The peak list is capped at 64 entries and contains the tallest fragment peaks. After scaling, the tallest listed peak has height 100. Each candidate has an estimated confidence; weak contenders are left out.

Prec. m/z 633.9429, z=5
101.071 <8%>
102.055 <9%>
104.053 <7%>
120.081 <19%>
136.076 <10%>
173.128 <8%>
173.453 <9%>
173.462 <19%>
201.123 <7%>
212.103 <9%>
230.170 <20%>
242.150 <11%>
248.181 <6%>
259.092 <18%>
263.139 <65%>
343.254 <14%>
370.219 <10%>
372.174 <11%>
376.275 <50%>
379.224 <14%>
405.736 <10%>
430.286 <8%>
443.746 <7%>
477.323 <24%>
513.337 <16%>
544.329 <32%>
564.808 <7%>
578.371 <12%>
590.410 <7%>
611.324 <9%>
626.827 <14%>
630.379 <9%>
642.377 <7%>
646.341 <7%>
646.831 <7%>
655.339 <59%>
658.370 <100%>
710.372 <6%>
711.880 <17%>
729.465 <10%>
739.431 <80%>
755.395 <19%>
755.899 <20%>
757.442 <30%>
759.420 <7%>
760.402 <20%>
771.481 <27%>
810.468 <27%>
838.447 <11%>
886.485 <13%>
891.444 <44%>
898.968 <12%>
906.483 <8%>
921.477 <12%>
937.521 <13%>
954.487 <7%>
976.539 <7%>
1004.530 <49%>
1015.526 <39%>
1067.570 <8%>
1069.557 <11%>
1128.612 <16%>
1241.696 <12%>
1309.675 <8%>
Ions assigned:
  101.071 imm. Q
  102.055 imm. E
  173.128 int(SL-CO)
  201.123 int(SL)
  230.170 whole tag
  242.150 int(LQ)
  259.092 int(EE)
  343.254 b1
  370.219 y4++
  372.174 int(EEL)
  376.275 y1
  405.736 y5++
  430.286 b2
  513.337 y2
  544.329 b3
  626.827 y9++
  630.379 a4
  642.377 y3
  646.831 y10-NH3++
  655.339 y10++
  658.370 b4
  711.880 y11++
  739.431 y4
  755.395 y12++
  755.899 y12++ iso1
  757.442 b5
  810.468 y5
  886.485 b6
  898.968 y15++
  954.487 y16-NH3++
  1015.526 b7
  1067.570 y7
  1128.612 b8
  1241.696 b9
  1309.675 y10
Shortlist:
1) [+229.1629]-LSNNVEELLQSSLSLGGQEQAPEHK[+229.1629], 0.99
Modified residues: a TMT 6/10/11-plex tag on the N-terminus and a TMT 6/10/11-plex tag on K25
Formula: C130[13C]8H227N35[15N]2O47
Theoretical neutral mass: 3164.6719 Da
Intensity explained: 62%
Cleavages seen: 20 of 24
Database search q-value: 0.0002
Source protein: Acrosin-binding protein (ACRBP, Q8NEB7)
Location: 172-196
Precursor neutral mass: 3164.678 Da

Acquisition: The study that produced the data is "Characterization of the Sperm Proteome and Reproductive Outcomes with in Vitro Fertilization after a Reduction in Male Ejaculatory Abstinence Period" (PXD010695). Sample origin: Homo sapiens. The study asks why semen from a short ejaculatory abstinence gives better sperm quality and IVF outcomes. Normal men gave a semen sample after 3–7 days of abstinence and a second one after 1–3 hours, and sperm proteomes and protein lysine modifications were compared between the two abstinence periods. Sample conditions: material: sperm from semen; clinical group: normal. Proteins were proteolysed with trypsin. Mass spectrometer Orbitrap Fusion, fragmentation HCD.